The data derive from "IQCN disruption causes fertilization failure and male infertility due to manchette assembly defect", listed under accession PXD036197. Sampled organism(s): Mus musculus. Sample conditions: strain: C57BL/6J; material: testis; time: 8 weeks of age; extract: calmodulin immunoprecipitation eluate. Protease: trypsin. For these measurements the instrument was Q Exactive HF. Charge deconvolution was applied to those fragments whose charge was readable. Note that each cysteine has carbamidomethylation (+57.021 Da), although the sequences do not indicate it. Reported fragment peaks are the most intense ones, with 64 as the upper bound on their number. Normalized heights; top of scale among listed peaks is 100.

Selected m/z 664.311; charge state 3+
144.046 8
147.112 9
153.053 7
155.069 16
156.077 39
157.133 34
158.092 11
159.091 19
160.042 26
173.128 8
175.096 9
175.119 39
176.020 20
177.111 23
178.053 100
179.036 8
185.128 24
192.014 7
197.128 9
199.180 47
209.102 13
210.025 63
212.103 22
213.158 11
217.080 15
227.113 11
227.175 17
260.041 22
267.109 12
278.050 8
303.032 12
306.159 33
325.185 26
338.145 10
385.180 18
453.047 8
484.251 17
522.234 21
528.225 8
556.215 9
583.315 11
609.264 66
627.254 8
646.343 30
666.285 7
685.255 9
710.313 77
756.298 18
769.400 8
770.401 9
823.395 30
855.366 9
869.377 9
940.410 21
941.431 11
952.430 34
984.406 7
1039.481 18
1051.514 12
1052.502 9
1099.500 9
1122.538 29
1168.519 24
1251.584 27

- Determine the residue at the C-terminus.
  It is arginine (R).

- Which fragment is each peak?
  * 175.119 = y1
* 306.159 = y2
* 522.234 = y4
* 609.264 = y5
* 710.313 = y6
* 823.395 = y7
* 952.430 = y8
* 1051.514 = y9
* 1122.538 = y10
* 1251.584 = y11
* 185.128 = b2
* 869.377 = b8
* 940.410 = b9
* 1039.481 = b10
* 1168.519 = b11
* 158.092 = y1-17
* 209.102 = y3-18^2
* 157.133 = a2
* 338.145 = int AHE

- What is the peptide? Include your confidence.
  IASEMAHEAVELTSSEMR
Reliability: high

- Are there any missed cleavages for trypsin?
  No.

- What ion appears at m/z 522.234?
  The ion at m/z 522.234 is y4, corresponding to the last 4 residues (SEMR), charge 1+.

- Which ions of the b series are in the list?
  b2, b8, b9, b10 and b11.